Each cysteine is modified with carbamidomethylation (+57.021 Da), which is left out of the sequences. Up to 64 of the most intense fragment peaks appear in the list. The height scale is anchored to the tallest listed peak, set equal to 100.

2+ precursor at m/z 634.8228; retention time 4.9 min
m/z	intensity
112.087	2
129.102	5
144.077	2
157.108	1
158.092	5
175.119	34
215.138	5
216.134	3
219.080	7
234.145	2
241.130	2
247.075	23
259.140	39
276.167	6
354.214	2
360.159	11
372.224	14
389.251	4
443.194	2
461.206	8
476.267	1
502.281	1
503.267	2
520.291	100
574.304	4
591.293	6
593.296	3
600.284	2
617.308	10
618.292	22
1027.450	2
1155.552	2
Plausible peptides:
1. IKTEEEAFSSK (prob. 0.90)
Elemental formula: C55H89N13O21
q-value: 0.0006
Precursor neutral mass: 1267.631 Da
Explained peaks: y1-H2O 129.102 | y2-H2O 216.134 | y2 234.145 | y9 1027.450 | y10 1155.552

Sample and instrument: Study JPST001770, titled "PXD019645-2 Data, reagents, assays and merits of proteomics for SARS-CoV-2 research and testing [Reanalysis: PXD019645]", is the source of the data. enzyme=trypsin. MS used: Orbitrap Fusion Lumos.